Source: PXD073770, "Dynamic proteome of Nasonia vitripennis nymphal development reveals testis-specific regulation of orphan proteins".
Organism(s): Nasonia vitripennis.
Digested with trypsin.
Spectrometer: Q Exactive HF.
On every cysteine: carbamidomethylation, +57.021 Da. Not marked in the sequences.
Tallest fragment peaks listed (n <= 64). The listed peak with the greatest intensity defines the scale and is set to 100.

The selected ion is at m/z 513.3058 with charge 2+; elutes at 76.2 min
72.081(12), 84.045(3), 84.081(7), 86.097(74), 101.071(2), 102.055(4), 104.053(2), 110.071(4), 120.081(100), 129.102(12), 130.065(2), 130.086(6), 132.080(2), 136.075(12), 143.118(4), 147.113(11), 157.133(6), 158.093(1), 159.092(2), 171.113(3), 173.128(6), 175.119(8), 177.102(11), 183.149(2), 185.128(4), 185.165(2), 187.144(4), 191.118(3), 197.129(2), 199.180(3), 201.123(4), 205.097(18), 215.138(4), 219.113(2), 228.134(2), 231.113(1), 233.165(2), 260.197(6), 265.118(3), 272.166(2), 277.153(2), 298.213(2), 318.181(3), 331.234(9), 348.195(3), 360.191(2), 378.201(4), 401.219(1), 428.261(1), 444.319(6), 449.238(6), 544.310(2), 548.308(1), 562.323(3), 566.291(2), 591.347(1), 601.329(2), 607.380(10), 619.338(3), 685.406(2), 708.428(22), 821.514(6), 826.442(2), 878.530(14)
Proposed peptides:
- FGLTYLALK, probability 0.99
PTMs: none | Error: +1.3 ppm | Backbone bonds with an ion: 8 of 8 | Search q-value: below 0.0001 | Order taken from the database: none
Peaks accounted for:
- 84.081: Imm-K-NH3
- 86.097: Imm-L/I
- 120.081: Imm-F
- 129.102: y1-H2O
- 130.086: y1-NH3
- 136.075: Imm-Y
- 143.118: GL-CO internal
- 147.113: y1
- 157.133: LA-CO internal
- 171.113: GL internal
- 177.102: a2
- 185.128: LA internal
- 187.144: LT-CO internal
- 197.129: LT-H2O internal
- 205.097: b2
- 215.138: LT internal
- 260.197: y2
- 265.118: TY internal
- 277.153: YL internal
- 298.213: LAL internal
- 318.181: b3
- 331.234: y3
- 360.191: LTY-H2O internal
- 378.201: LTY internal
- 401.219: b4-H2O
- 444.319: y4
- 449.238: TYLA internal
- 607.380: y5
- 708.428: y6
- 821.514: y7
- 878.530: y8